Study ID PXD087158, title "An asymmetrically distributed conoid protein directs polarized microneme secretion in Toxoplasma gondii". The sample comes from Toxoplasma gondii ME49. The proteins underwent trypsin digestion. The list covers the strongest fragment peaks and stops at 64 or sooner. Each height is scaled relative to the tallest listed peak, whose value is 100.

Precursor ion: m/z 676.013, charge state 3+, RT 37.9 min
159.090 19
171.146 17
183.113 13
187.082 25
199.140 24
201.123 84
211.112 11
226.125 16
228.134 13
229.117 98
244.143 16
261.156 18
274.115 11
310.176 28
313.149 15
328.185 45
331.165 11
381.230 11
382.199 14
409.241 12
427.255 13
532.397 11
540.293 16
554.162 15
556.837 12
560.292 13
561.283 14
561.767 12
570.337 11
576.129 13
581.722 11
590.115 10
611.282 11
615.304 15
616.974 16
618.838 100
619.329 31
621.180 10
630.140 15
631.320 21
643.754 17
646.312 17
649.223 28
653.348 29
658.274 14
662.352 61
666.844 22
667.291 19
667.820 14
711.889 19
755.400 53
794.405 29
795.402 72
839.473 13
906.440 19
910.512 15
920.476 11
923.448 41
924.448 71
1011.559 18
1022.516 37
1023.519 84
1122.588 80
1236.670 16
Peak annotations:
540.293  y4
839.473  y7 +SVI
910.512  y8 +A
1011.559  y9 +T
1236.670  y11 +PQ
618.838  y11²⁺
662.352  y12²⁺ +S
711.889  y13²⁺ +V
755.400  y14²⁺ +S
920.476  y18²⁺
1122.588  y10-NH3
653.348  y12-H2O²⁺
313.149  int SPQ
Top candidate: GESGSVSVSPQTASVIHVER
Estimated confidence: fairly high, 90%
Could also be: n/a
Monoisotopic mass: 2025.0127 Da; Bond coverage: 9 of 19; From protein: Uncharacterized protein (TGME49_217480, A0A125YJJ2); Residues: 1469-1488; Species: Toxoplasma gondii; Measured neutral mass: 2025.017 Da; Residues the ladder does not order: G1-E2, S3-V6, P10-Q11, S14-I16, H17-R20
Likely co-fragmented peptide: EVVVEYEQLNK (2+), giving b2 229.117, y2 261.156, b3 328.185, b4 427.255, y6 794.405, y7 923.448, y8 1022.516